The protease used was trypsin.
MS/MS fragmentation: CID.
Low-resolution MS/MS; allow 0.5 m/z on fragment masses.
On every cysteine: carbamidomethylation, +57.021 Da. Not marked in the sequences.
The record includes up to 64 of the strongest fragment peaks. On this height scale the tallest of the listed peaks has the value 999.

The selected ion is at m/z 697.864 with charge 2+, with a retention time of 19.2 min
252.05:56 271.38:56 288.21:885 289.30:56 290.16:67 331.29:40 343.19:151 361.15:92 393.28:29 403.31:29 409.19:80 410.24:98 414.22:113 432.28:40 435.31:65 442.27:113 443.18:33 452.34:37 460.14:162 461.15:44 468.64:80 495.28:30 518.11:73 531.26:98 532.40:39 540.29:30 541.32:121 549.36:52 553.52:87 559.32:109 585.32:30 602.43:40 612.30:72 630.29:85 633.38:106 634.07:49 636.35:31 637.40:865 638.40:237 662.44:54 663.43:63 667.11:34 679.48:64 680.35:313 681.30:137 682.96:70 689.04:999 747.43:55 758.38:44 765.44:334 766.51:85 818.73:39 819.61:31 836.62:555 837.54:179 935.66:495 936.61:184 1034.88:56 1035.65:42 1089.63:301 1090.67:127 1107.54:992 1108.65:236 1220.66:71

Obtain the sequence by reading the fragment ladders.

The precursor, m/z 697.864 with charge state 2+, has neutral mass 1393.713 Da.

y ladder from the C-terminus, baseline water + proton = 19.018:
y2 288.21: +269.19 = tentatively L/I + R, order unknown
y3 403.31: +115.10 = D
y4 540.29: +136.98 = H
y5 637.40: +97.11 = P
y6 765.44: +128.04 = K/Q
y7 836.62: +71.18 = A
y8 935.66: +99.04 = V
Step from the final y ion to the whole peptide (MH+): 459.06 = residues left unassigned

For the b series, read from the N-terminus and start from a proton (1.007):
b2 290.16: +289.15 = tentatively C(+57.02) + E, order unknown
b3 361.15: +70.99 = A
b4 460.14: +98.99 = V
b5 559.32: +99.18 = V
b6 630.29: +70.97 = A
b7 758.38: +128.09 = K/Q
b ion 1107.54: +349.16 = tentatively W + Y, order unknown
b ion 1220.66: +113.12 = L/I
Last b -> MH+ - H2O (whole peptide): 156.05 = R

Together the steps give [gap 289.15]AVVA(K/Q)PHDLR, with each open stretch written as its mass. Leu and Ile weigh the same, so both are written L.

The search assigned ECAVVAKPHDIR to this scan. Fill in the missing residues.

EC[Carbamidomethyl] accounts for the 289.15 gap (calc. 289.073).
Its calculated mass is 1393.714 Da, and the precursor gives 1393.713.

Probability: 0.99
Ions assigned: 288.21 = y2; 290.16 = b2; 343.19 = b3-H2O; 361.15 = b3; 403.31 = y3; 432.28 = a4; 442.27 = b4-H2O; 460.14 = b4; 461.15 = b4 iso1; 468.64 = y8++; 531.26 = a5; 540.29 = y4; 541.32 = b5-H2O; 553.52 = y10++; 559.32 = b5; 612.30 = b6-H2O; 630.29 = b6; 633.38 = y11++; 637.40 = y5; 638.40 = y5 iso1; 689.04 = parent-H2O++; 747.43 = y6-H2O; 758.38 = b7; 765.44 = y6; 766.51 = y6 iso1; 836.62 = y7; 837.54 = y7 iso1; 935.66 = y8; 936.61 = y8 iso1; 1089.63 = b10-H2O; 1090.67 = b10-H2O iso1; 1107.54 = b10; 1108.65 = b10 iso1; 1220.66 = b11